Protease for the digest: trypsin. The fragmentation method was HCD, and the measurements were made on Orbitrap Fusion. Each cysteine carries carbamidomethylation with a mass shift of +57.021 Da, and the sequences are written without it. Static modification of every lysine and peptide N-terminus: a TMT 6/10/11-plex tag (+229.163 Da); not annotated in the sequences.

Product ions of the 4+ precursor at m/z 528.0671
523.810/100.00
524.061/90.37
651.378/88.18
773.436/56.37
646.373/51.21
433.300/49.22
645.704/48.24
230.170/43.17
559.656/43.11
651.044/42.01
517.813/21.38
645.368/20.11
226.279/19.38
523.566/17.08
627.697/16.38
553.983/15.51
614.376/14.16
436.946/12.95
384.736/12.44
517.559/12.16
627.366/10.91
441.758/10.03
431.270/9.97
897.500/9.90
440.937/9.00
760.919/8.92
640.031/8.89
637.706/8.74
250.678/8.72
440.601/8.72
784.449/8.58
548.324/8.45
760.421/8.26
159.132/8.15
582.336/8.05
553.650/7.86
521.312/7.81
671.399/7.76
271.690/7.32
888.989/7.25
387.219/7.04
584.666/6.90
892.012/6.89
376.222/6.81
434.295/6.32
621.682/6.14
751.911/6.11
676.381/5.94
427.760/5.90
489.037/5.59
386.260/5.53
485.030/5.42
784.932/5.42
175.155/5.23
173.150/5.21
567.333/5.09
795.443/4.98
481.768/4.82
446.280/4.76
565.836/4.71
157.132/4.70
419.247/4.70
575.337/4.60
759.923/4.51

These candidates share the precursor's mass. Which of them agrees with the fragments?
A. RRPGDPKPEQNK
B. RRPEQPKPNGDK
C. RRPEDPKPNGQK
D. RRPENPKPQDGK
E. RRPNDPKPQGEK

Select D (RRPENPKPQDGK).

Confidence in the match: almost certain, 99%
Interpreted peaks:
ion	m/z
parent-NH3++++	523.810
parent-NH3++++ 13C	524.061
y5	773.436
y2	433.300
whole tag	230.170
b10+++	559.656
parent-H2O++++	523.566
y7++	614.376
b4++	384.736
b5++	441.758
y10++	784.449
y3	548.324
b9+++	521.312
y8++	671.399
b2++	271.690
y5++	387.219
b4-NH3++	376.222
y4	676.381
b6-NH3++	481.768
b7+++	446.280
y11+++	575.337